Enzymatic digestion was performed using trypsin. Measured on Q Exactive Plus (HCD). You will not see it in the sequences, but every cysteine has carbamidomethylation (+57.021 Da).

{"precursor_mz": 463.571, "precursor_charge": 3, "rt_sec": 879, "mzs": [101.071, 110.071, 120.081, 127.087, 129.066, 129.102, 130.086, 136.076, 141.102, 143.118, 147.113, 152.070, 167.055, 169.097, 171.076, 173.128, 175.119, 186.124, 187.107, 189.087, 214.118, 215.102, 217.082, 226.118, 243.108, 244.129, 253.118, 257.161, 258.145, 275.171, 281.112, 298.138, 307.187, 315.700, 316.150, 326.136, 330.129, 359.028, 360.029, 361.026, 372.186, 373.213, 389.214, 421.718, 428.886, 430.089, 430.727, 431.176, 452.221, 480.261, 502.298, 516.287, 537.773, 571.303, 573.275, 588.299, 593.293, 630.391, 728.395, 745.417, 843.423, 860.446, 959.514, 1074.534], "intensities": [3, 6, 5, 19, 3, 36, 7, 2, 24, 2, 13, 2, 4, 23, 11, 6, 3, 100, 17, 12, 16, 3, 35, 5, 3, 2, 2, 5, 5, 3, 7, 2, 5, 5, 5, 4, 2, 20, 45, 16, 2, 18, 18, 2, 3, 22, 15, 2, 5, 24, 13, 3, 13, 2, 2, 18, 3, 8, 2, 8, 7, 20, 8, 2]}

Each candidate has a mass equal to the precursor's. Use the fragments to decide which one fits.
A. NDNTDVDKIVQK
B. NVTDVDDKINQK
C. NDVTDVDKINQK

(B)
Per candidate, the matched b and y ions number 2 for A, 16 for B and 10 for C.

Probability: 99%
Matched peaks:
101.07: immonium Q
129.10: y1-H2O
130.09: y1-NH3
147.11: y1
186.12: a2
187.11: internal-DV-CO
189.09: internal-TD-CO
214.12: b2
215.10: internal-DV
217.08: internal-TD
243.11: internal-NQ
244.13: internal-DK
257.16: y2-H2O
258.15: y2-NH3
275.17: y2
298.14: b3-NH3
307.19: y5-NH3^2
315.70: y5^2
316.15: internal-VTD
330.13: internal-DVD
372.19: y3-NH3
373.21: y6^2
389.21: y3
421.72: y7-H2O^2
430.73: y7^2
431.18: internal-TDVD
480.26: y8^2
502.30: y4
537.77: y9^2
588.30: y10^2
630.39: y5
728.40: y6-NH3
745.42: y6
843.42: y7-NH3
860.45: y7
959.51: y8
1074.53: y9